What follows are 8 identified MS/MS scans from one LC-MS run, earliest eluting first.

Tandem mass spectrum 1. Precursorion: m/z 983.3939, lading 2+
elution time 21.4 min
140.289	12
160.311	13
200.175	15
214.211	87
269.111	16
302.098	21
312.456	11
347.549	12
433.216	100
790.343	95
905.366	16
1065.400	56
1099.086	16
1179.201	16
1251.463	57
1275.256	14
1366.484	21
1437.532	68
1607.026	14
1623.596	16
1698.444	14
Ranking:
- KVDADADADC[Carbamidomethyl]DANGDSNGR (confidence 0.90)
Calculated mass: 1964.7766 Da | Precursor mass error: -1.7 ppm | Bond coverage: 8 of 18 | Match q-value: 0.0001
Peak labels: 433.22 is y4, 790.34 is y8, 905.37 is y9 +D, 1065.40 is y10 +C[Carbamidomethyl], 1251.46 is y12 +AD, 1366.48 is y13 +D, 1437.53 is y14 +A, 1623.60 is y16 +AD, 200.18 is a2, 302.10 is internal-DAD

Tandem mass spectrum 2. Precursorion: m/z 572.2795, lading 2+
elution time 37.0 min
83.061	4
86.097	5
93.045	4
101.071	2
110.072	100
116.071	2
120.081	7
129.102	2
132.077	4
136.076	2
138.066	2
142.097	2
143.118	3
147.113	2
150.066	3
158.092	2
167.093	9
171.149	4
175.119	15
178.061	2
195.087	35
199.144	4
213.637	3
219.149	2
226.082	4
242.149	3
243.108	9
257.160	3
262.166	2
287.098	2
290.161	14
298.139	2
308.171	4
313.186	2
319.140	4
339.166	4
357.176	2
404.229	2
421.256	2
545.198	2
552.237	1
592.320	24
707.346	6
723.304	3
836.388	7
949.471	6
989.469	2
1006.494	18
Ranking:
- HGLEDGNFVR (confidence 0.99)
Calculated mass: 1142.5469 Da | Precursor mass error: -2.1 ppm | Bond coverage: 7 of 9 | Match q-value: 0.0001
Peak labels: 175.12 is y1 +R, 421.26 is y3 +FV, 592.32 is y5 +GN, 707.35 is y6 +D, 836.39 is y7 +E, 949.47 is y8 +L, 1006.49 is y9 +G, 195.09 is b2 +HG, 308.17 is b3 +L, 552.24 is b5 +ED, 723.30 is b7 +GN, 158.09 is y1-NH3, 257.16 is y2-NH3, 404.23 is y3-NH3, 989.47 is y9-NH3, 290.16 is b3-H2O, 167.09 is a2, 287.10 is internal-DGN, 319.14 is internal-GNF, 86.10 is immonium L/I, 110.07 is immonium H, 120.08 is immonium F

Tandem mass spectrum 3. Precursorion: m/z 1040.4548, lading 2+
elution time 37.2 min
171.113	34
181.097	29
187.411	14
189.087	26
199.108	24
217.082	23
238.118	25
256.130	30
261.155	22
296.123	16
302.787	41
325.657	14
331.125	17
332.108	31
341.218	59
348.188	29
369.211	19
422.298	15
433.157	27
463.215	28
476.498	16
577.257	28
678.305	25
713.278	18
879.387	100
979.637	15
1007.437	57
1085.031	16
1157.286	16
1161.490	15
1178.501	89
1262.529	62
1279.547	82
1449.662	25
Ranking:
- TSEDPTGLTGNGASNTNDSNK (confidence 0.99)
Calculated mass: 2078.8988 Da | Precursor mass error: -1.8 ppm | Bond coverage: 12 of 20 | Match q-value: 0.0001
Peak labels: 261.16 is y2 +NK, 348.19 is y3 +S, 463.22 is y4 +D, 577.26 is y5 +N, 678.31 is y6 +T, 879.39 is y8 +SN, 1007.44 is y10 +GA, 1178.50 is y12 +GN, 1279.55 is y13 +T, 1449.66 is y15 +GL, 189.09 is b2 +TS, 433.16 is b4 +ED, 1262.53 is y13-NH3, 171.11 is internal-GL, 181.10 is internal-PT-H2O, 199.11 is internal-PT, 217.08 is internal-SE, 238.12 is internal-PTG-H2O, 256.13 is internal-PTG, 331.13 is internal-TND, 332.11 is internal-SED, 369.21 is internal-PTGL

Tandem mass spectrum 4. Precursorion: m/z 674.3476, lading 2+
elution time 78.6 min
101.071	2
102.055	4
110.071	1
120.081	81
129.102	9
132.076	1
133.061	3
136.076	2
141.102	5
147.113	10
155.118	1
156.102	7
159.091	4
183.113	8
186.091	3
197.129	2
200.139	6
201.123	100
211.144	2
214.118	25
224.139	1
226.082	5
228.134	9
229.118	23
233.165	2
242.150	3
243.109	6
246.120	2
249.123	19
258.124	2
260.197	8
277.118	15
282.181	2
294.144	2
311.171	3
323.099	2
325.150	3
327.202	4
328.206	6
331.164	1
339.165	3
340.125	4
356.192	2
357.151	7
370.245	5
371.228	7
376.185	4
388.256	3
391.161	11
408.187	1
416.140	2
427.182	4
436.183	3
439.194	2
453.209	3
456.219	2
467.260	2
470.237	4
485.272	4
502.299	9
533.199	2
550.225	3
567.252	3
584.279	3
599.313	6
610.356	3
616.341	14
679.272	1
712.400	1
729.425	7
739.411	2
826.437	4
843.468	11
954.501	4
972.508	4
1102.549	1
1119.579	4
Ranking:
- DIFENLNNQLK (confidence 0.99)
Calculated mass: 1346.6830 Da | Precursor mass error: -1.8 ppm | Bond coverage: 9 of 10 | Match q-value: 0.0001
Peak labels: 147.11 is y1 +K, 260.20 is y2 +L, 388.26 is y3 +Q, 502.30 is y4 +N, 616.34 is y5 +N, 729.43 is y6 +L, 843.47 is y7 +N, 972.51 is y8 +E, 1119.58 is y9 +F, 229.12 is b2 +DI, 376.19 is b3 +F, 129.10 is y1-H2O, 370.25 is y3-H2O, 371.23 is y3-NH3, 485.27 is y4-NH3, 599.31 is y5-NH3, 712.40 is y6-NH3, 826.44 is y7-NH3, 954.50 is y8-H2O, 1102.55 is y9-NH3, 201.12 is a2, 200.14 is internal-NL-CO, 228.13 is internal-NL, 242.15 is internal-QL, 243.11 is internal-NQ, 249.12 is internal-FE-CO, 277.12 is internal-FE, 356.19 is internal-NQL, 357.15 is internal-NNQ, 391.16 is internal-FEN, 456.22 is internal-NLNN, 470.24 is internal-LNNQ, 101.07 is immonium Q, 102.06 is immonium E, 120.08 is immonium F

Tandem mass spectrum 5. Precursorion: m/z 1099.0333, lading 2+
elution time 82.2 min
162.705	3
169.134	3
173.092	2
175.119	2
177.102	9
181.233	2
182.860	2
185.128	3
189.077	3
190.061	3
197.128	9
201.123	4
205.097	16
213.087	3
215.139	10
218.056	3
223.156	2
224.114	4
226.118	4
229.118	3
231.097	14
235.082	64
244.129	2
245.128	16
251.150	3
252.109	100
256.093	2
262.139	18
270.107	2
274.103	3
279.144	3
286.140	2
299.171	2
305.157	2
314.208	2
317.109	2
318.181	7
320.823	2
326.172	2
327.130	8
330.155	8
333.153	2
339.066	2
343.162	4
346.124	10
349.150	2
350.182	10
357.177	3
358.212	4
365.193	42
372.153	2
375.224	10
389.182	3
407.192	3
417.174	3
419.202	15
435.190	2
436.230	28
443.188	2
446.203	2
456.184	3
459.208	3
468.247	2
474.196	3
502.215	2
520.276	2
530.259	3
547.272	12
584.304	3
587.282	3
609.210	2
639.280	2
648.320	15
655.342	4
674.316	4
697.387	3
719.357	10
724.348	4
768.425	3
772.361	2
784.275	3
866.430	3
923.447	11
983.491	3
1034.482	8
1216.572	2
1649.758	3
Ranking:
- NHIALFDTAYQGFATGDLDK (confidence 0.99)
Calculated mass: 2196.0487 Da | Precursor mass error: +1.5 ppm | Bond coverage: 11 of 19 | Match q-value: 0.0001
Peak labels: 262.14 is y2 +DK, 375.22 is y3 +L, 547.27 is y5 +GD, 648.32 is y6 +T, 719.36 is y7 +A, 866.43 is y8 +F, 923.45 is y9 +G, 252.11 is b2 +NH, 365.19 is b3 +I, 436.23 is b4 +A, 983.49 is b9, 244.13 is y2-H2O, 1034.48 is y10-NH3, 235.08 is b2-NH3, 419.20 is b4-NH3, 224.11 is a2, 173.09 is internal-TA, 177.10 is internal-GF-CO, 185.13 is internal-IA, 201.12 is internal-DL-CO, 205.10 is internal-GF, 223.16 is internal-HI-CO, 229.12 is internal-DL, 251.15 is internal-HI, 256.09 is internal-TGD-H2O, 274.10 is internal-TGD, 286.14 is internal-GDL, 333.15 is internal-QGF, 349.15 is internal-YQG, 435.19 is internal-FDTA

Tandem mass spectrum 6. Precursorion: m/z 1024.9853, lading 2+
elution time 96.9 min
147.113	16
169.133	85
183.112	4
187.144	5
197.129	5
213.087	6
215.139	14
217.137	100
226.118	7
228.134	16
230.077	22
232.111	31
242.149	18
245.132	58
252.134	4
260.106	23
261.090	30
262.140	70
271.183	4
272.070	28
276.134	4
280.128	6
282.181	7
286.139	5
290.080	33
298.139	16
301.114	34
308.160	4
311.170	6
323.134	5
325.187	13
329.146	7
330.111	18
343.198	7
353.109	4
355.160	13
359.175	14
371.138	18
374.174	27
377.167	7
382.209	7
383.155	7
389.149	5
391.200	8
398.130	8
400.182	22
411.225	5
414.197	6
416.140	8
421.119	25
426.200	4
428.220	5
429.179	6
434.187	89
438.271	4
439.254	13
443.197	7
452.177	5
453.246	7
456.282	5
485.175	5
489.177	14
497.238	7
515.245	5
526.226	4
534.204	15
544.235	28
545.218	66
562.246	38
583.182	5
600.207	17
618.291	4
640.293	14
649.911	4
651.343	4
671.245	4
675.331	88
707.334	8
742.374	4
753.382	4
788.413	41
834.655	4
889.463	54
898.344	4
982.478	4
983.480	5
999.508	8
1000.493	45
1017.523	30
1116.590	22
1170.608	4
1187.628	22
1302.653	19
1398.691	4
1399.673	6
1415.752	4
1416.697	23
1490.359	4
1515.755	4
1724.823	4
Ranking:
- LMEC[Carbamidomethyl]VNDAVQTLLQGDDK (confidence 0.99)
Calculated mass: 2047.9554 Da | Precursor mass error: +0.3 ppm | Bond coverage: 16 of 17 | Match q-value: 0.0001
Peak labels: 147.11 is y1 +K, 262.14 is y2 +D, 377.17 is y3 +D, 434.19 is y4 +G, 562.25 is y5 +Q, 675.33 is y6 +L, 788.41 is y7 +L, 889.46 is y8 +T, 1017.52 is y9 +Q, 1116.59 is y10 +V, 1187.63 is y11 +A, 1302.65 is y12 +D, 1416.70 is y13 +N, 1515.76 is y14 +V, 245.13 is b2 +LM, 374.17 is b3 +E, 534.20 is b4 +C[Carbamidomethyl], 544.24 is y5-H2O, 545.22 is y5-NH3, 999.51 is y9-H2O, 1000.49 is y9-NH3, 1170.61 is y11-NH3, 1398.69 is y13-H2O, 1399.67 is y13-NH3, 217.14 is a2, 187.14 is internal-TL-CO, 197.13 is internal-TL-H2O, 215.14 is internal-TL, 228.13 is internal-VQ, 230.08 is internal-ND, 232.11 is internal-C[Carbamidomethyl]V-CO, 242.15 is internal-LQ, 260.11 is internal-C[Carbamidomethyl]V, 261.09 is internal-ME, 272.07 is internal-EC[Carbamidomethyl]-H2O, 286.14 is internal-DAV, 290.08 is internal-EC[Carbamidomethyl], 301.11 is internal-NDA, 325.19 is internal-QTL-H2O, 329.15 is internal-VND, 343.20 is internal-QTL, 371.14 is internal-EC[Carbamidomethyl]V-H2O, 389.15 is internal-EC[Carbamidomethyl]V, 400.18 is internal-VNDA, 414.20 is internal-DAVQ, 416.14 is internal-QGDD, 421.12 is internal-MEC[Carbamidomethyl], 456.28 is internal-QTLL, 489.18 is internal-C[Carbamidomethyl]VND

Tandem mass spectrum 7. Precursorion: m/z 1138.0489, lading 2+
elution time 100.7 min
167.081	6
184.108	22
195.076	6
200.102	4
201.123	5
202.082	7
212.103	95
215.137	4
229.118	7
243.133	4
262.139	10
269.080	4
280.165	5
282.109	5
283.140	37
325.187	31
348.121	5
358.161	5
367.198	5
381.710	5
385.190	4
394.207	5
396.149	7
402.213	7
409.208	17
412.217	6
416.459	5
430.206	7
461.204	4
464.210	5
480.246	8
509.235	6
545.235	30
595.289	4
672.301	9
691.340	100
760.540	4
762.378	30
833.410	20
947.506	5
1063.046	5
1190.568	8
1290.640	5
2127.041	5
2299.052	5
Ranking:
- SNPNLSMEIVEDIAAPNAFDK (confidence 0.90)
Calculated mass: 2274.0838 Da | Precursor mass error: -0.2 ppm | Bond coverage: 8 of 20 | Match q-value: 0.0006
Peak labels: 262.14 is y2 +DK, 409.21 is y3 +F, 480.25 is y4 +A, 691.34 is y6 +PN, 762.38 is y7 +A, 833.41 is y8 +A, 1190.57 is y11 +EDI, 202.08 is b2 +SN, 282.11 is b3-NH3, 396.15 is b4-NH3, 509.24 is b5-NH3, 595.29 is b6-H2O, 283.14 is internal-APN, 325.19 is internal-PNL, 348.12 is internal-SME, 358.16 is internal-EDI, 412.22 is internal-PNLS, 430.21 is internal-PNAF, 461.20 is internal-LSME, 545.24 is internal-PNAFD, 672.30 is internal-PNLSME

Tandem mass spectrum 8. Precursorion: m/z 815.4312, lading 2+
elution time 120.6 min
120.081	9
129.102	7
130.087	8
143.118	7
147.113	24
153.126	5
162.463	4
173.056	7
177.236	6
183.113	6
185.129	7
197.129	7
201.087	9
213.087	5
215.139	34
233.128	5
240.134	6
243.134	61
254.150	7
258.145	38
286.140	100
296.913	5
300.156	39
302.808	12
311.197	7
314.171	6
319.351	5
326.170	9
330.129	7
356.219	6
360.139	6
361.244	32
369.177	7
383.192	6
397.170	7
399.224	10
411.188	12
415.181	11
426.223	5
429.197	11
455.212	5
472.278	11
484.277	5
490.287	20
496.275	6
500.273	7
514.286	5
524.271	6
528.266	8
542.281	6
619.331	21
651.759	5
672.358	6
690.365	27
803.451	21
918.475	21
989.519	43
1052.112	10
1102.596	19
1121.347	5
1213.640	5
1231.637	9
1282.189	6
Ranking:
- DGILELADLAEETLK (confidence 0.99)
Calculated mass: 1628.8509 Da | Precursor mass error: -1.9 ppm | Bond coverage: 12 of 14 | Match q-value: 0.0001
Peak labels: 147.11 is y1 +K, 361.24 is y3 +TL, 490.29 is y4 +E, 619.33 is y5 +E, 690.37 is y6 +A, 803.45 is y7 +L, 918.48 is y8 +D, 989.52 is y9 +A, 1102.60 is y10 +L, 1231.64 is y11 +E, 173.06 is b2 +DG, 286.14 is b3 +I, 399.22 is b4 +L, 528.27 is b5 +E, 129.10 is y1-H2O, 130.09 is y1-NH3, 472.28 is y4-H2O, 672.36 is y6-H2O, 1213.64 is y11-H2O, 258.15 is a3, 500.27 is a5, 185.13 is internal-LA, 197.13 is internal-TL-H2O, 201.09 is internal-AE, 215.14 is internal-TL, 243.13 is internal-LE, 300.16 is internal-LAD, 314.17 is internal-ELA, 330.13 is internal-AEE, 356.22 is internal-ILE, 360.14 is internal-EET, 429.20 is internal-ELAD

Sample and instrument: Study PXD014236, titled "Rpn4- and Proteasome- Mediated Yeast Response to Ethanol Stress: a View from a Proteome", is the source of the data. The sample was prepared from Saccharomyces cerevisiae. Baker's yeast strains (wild type, RPN4 deletion, and reduced-proteasome PRE1 promoter mutant) were exposed briefly to ethanol. The proteomes were compared to see how the ubiquitin-proteasome system and Rpn4 shape the ethanol stress response. Experimental condition: medium: YPD. Cleavage enzyme: trypsin. Spectra were acquired on Q Exactive HF.